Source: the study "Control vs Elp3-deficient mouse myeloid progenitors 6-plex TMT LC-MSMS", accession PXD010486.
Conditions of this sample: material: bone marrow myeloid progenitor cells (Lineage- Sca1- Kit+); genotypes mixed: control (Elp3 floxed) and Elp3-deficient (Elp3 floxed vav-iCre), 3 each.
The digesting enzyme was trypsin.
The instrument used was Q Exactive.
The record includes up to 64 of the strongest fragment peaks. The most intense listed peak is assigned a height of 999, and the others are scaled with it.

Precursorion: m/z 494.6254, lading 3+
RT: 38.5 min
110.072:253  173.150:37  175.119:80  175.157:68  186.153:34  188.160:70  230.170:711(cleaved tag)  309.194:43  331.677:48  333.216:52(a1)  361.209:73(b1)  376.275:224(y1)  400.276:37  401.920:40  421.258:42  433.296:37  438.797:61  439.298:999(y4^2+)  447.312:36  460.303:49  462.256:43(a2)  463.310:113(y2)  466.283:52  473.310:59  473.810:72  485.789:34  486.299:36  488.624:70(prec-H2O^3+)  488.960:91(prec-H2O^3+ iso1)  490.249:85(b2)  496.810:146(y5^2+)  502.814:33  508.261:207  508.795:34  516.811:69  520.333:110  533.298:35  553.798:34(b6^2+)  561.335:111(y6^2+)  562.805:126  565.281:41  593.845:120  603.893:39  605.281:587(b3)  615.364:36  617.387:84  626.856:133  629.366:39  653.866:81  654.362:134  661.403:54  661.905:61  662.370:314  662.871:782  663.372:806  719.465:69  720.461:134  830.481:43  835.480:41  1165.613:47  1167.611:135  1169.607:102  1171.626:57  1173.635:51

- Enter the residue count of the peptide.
  It has 7 residues.

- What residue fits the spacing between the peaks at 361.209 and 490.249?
  The peaks are 129.040 apart, matching glutamate (E) with residue mass 129.043.

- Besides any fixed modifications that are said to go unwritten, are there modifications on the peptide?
  Yes: a TMT 6/10/11-plex tag on the N-terminus, deamidation on N3, a TMT 6/10/11-plex tag on K5 and a TMT 6/10/11-plex tag on K7.

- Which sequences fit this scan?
  [+229.1629]-MEN[+0.9840]GK[+229.1629]SK[+229.1629] (fairly confident)

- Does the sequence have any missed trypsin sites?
  1, after K5.

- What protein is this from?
  Heterogeneous nuclear ribonucleoprotein M (Hnrnpm, Q9D0E1), residues 685 to 691; it is shared, with other genes numbering 1.